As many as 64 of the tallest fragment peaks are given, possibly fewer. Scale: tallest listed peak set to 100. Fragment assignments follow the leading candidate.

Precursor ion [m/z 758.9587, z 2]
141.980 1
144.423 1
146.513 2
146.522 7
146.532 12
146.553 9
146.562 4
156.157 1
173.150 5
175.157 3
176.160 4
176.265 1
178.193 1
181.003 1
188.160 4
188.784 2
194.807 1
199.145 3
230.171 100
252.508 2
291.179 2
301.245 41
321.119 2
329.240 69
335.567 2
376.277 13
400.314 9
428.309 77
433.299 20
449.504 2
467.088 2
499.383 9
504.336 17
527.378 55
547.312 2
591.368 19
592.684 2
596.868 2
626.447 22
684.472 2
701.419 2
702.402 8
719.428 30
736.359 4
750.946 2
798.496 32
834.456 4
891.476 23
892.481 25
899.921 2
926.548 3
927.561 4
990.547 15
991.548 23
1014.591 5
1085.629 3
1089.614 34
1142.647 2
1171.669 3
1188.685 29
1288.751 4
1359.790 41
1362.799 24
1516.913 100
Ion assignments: 376.277 (y1 +K(+229.16)) | 433.299 (y2 +G) | 504.336 (y3 +A) | 591.368 (y4 +S) | 719.428 (y5 +Q) | 834.456 (y6 +D) | 891.476 (y7 +G) | 990.547 (y8 +V) | 1089.614 (y9 +V) | 1188.685 (y10 +V) | 329.240 (b1 +(+229.16)-V) | 428.309 (b2 +V) | 527.378 (b3 +V) | 626.447 (b4 +V) | 798.496 (b6 +GD) | 926.548 (b7 +Q) | 701.419 (y5-H2O) | 702.402 (y5-NH3) | 301.245 (a1) | 400.314 (a2) | 499.383 (a3) | 1516.913 (precursor) | 199.145 (VV internal) | 230.171 (intact tag) | 892.481 (y7 M+1)
Best hit: (+229.16)-VVVVGDQSAGK(+229.16)
ID confidence: secure
Modifications: a TMT 6/10/11-plex tag on the N-terminus and a TMT 6/10/11-plex tag on K11 | Elemental formula: C61[13C]8H119N15[15N]2O20 | Theoretical neutral mass: 1515.9026 Da | Cleavages seen: 10 of 10 | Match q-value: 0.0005 | Neutral mass: 1515.903 Da

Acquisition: The specimen is from Mus musculus. This study develops SICyLIA-TMT, which labels reduced and reversibly oxidized cysteines with light and heavy iodoacetamide and multiplexes samples with TMT, to quantify cysteine oxidation and protein levels together. This part measures liver tissue from leptin-deficient obese ob/ob mice and lean wild-type mice without a carrier channel, with all samples mixed in one TMT set. Sample details: strain: C57BL/6J background; material: liver; tmt channels: wild type and ob/ob mouse livers. Proteins were cut into peptides with trypsin. The mass spectrometer used for acquisition was Orbitrap Fusion Lumos. Note that fragments of known charge are reported as if singly charged.